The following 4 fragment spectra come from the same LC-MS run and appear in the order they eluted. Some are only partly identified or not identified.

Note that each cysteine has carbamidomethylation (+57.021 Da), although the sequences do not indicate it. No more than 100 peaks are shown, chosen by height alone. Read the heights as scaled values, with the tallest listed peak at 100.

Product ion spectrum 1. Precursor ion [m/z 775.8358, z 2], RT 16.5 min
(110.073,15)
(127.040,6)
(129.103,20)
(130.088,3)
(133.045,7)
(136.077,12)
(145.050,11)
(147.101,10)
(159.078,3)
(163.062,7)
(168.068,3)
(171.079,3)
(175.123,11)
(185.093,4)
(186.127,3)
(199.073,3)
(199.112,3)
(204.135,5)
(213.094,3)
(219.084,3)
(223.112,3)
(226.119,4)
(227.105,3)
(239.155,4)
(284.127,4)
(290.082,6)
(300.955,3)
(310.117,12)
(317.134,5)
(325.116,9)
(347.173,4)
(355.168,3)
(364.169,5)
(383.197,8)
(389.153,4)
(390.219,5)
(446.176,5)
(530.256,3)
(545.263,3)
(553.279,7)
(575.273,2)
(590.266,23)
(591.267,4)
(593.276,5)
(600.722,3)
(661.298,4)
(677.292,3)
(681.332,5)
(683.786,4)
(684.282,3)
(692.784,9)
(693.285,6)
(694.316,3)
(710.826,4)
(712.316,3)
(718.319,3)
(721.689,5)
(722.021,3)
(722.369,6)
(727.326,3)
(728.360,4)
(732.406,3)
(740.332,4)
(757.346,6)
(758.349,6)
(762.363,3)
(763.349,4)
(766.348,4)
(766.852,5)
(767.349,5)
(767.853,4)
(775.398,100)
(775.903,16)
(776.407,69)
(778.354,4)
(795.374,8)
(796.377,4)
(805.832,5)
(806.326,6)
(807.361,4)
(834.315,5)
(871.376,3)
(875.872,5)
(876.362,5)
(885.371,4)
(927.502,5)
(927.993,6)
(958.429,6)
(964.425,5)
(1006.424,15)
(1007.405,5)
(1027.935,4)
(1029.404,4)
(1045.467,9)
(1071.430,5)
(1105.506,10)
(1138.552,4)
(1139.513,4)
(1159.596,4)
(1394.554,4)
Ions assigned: 204.135 y2 +GK, 364.169 y3 +C, 590.266 y5 +PE, 718.319 y6 +Q, 1006.424 y8 +CQ, 1105.506 y9 +V, 1394.554 y11 +CE, 317.134 b3 +GVC, 446.176 b4 +E, 130.088 y1-NH3, 186.127 y2-H2O, 129.103 a2, 133.045 immonium C(cam), 591.267 y5 M+1
Candidate peptides: {"GVCEVCQQPECGK": 0.99}
Mods: only the fixed ones | Chemical formula: C60H99N19O23S3 | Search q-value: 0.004 | Taxon: Homo sapiens | Observed mass: 1549.657 Da | Cleavage: one end was not made by the enzyme

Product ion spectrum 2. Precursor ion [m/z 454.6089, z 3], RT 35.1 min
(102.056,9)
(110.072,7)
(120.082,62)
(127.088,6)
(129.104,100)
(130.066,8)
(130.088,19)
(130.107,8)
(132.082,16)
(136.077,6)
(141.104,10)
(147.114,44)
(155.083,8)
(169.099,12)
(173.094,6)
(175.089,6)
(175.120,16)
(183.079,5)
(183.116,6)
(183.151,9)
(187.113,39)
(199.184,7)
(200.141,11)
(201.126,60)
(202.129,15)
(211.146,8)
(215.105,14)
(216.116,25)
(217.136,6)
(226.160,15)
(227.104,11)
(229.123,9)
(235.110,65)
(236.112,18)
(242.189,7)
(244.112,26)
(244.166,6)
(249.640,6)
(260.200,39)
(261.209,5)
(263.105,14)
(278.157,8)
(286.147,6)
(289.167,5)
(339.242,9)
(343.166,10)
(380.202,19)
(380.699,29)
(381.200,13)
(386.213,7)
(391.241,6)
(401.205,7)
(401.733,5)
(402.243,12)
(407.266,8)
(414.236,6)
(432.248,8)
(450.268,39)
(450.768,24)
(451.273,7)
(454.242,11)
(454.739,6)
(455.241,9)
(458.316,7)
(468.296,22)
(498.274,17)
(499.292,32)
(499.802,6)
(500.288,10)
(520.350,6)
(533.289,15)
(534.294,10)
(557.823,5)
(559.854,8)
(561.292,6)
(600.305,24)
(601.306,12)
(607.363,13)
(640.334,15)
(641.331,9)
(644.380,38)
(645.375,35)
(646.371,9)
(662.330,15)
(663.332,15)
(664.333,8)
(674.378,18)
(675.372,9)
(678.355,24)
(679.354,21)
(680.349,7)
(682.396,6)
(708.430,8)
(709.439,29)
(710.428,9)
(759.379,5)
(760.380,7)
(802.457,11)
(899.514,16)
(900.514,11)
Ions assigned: 147.114 y1 +K, 402.243 y4 +PSA, 499.292 y5 +P, 709.439 y7 +PL, 559.854 y11^2, 244.112 b2 +GW, 129.104 y1-H2O, 130.088 y1-NH3, 200.141 y2-H2O, 201.126 y2-NH3, 644.380 y12-NH3^2, 216.116 a2, 130.107 y1-H2O M+1, 202.129 y2-NH3 M+1
Candidate peptides: {"GWAPLKPLPPSAK": 0.99}
Mods: none | Chemical formula: C66H104N16O15 | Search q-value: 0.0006 | Taxon: Homo sapiens | Observed mass: 1360.805 Da | Cleavage: one end was not made by the enzyme

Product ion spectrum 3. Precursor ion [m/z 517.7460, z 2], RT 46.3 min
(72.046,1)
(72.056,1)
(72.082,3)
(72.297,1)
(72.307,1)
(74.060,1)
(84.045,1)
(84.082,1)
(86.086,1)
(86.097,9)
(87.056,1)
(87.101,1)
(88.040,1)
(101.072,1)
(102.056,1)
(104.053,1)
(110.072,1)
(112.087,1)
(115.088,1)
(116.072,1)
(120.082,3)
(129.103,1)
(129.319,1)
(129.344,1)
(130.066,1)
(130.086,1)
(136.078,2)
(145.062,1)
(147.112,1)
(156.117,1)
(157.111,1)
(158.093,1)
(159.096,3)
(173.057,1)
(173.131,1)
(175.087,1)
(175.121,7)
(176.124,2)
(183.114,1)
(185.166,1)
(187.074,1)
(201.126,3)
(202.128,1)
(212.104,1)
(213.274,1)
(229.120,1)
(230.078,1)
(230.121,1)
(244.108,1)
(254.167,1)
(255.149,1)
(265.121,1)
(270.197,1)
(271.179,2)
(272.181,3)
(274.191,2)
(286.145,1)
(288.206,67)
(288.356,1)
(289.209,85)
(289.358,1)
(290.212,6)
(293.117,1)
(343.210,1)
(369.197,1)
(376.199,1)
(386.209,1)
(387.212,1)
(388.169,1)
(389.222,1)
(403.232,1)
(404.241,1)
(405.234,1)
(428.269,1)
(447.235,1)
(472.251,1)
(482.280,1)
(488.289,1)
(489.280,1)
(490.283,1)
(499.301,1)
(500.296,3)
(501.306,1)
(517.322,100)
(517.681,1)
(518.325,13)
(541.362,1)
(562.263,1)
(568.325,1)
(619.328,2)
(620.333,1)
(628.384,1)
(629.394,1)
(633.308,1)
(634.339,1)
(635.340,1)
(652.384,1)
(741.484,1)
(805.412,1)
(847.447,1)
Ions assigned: 175.121 y1 +R, 274.191 y2 +V, 389.222 y3 +D, 488.289 y4 +V, 619.328 y5 +M, 805.412 y6 +W, 173.057 b2 +DG, 230.078 b3 +G, 158.093 y1-NH3, 88.040 a1, 145.062 a2, 72.082 immonium V, 104.053 immonium M, 112.087 immonium R-NH3, 176.124 y1 M+1, 620.333 y5 M+1
Candidate peptides: {"DGGWMVDVR": 0.60, "something else": 0.40}
Observed mass: 1033.477 Da

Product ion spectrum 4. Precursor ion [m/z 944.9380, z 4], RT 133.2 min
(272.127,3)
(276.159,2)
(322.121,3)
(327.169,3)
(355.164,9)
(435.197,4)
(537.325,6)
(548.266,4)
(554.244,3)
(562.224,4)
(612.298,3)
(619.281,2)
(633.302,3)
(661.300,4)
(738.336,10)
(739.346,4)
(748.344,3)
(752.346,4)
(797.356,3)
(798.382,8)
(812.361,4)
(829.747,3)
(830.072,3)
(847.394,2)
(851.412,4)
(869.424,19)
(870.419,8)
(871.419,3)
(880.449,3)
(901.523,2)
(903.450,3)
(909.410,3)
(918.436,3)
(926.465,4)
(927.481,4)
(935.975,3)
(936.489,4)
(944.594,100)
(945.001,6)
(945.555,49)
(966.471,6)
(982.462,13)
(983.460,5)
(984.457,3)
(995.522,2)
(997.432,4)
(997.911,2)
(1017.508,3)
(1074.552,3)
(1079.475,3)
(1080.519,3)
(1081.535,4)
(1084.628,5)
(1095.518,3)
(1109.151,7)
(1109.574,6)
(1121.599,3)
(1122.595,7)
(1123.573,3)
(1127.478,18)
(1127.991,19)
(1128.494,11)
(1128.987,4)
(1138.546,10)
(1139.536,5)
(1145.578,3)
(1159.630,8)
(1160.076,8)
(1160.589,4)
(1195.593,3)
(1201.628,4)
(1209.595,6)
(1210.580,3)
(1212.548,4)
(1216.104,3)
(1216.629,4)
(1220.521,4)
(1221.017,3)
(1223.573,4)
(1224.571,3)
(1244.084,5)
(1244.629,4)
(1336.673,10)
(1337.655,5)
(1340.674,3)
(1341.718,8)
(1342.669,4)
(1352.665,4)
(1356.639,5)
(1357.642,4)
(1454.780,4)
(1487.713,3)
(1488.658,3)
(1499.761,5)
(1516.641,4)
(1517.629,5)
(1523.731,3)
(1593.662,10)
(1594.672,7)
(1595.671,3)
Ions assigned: 276.159 y2 +EK, 554.244 y4 +YD, 738.336 y6 +PS, 435.197 y7^2 +M, 982.462 y8 +L, 1593.662 y13, 797.356 y13^2, 997.432 y17^2, 1127.478 y19^2 +PY, 1220.521 y20^2 +W, 798.382 b7, 869.424 b8 +A, 966.471 b9 +P, 1095.518 b10 +E, 548.266 b10^2, 1223.573 b11 +Q, 612.298 b11^2, 1336.673 b12 +L, 1079.475 y9-H2O, 851.412 b8-H2O, 355.164 PEQ internal, 739.346 y6 M+1, 870.419 b8 M+1, 871.419 b8 M+2, 983.460 y8 M+1, 984.457 y8 M+2, 1221.017 y20^2 M+1, 1224.571 b11 M+1, 1594.672 y13 M+1, 1595.671 y13 M+2
Candidate peptides: {"ELHGDFVAPEQLWPYGEDVPFHDDLMPSYDEK picked at isotope +1": 0.70, "something else": 0.30}
Observed mass: 3775.723 Da (M+1 peak)

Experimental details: Sample origin: Homo sapiens. Human proximal tubular HK-2 cells were exposed to sodium oxalate (with sodium selenite also studied) to investigate oxalate-induced injury and ferroptosis by label-free proteomics. These runs hold untreated HK-2 cells and sodium oxalate-treated cells, three replicates each. Protease used: trypsin. Recorded with HCD fragmentation (instrument: Q Exactive).